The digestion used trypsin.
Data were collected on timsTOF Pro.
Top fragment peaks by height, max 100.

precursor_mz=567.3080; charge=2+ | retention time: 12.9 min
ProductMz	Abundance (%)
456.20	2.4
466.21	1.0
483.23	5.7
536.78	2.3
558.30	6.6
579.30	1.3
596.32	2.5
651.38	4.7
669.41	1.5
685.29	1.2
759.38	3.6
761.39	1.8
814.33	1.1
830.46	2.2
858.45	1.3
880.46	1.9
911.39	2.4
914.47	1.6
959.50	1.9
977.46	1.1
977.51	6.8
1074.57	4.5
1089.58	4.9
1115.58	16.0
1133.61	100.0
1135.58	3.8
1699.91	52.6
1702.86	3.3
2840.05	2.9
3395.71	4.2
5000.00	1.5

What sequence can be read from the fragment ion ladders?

Charge 2+ and m/z 567.3080 put the neutral mass of the precursor at 1132.601 Da.

In the y series, reading runs from the C-terminus and begins at water plus a proton (19.018):
y? 651.38: +632.36 = an unassigned stretch
y? 880.46: +229.08 = a gap that may be D + N (this step gives no order)
y? 977.51: +97.05 = P
The whole peptide (MH+) lies 156.10 above the last y ion, matching R

b ions in order from the N-terminus, measured from a proton (1.007):
b? 483.23: +482.22 = an unassigned stretch
b? 596.32: +113.09 = L/I
b? 759.38: +163.06 = Y
b? 858.45: +99.07 = V
b? 959.50: +101.05 = T
From the final b ion to the full peptide (MH+, water subtracted): 156.10 = R

These singly charged ions give only part of the sequence: RP[229.08]LYVTR. Each L may be isoleucine.

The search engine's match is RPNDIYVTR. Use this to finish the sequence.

The gap of 229.08 is ND, calculated 229.070.
Total: 1132.599 Da calculated, 1132.601 Da from the precursor.

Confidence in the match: secure
Annotation:
466.21,b4-NH3
483.23,b4
558.30,precursor-H2O 2+
579.30,b5-NH3
596.32,b5
651.38,y5
759.38,b6
830.46,a7
858.45,b7
880.46,y7
959.50,b8
977.51,y8
1133.61,precursor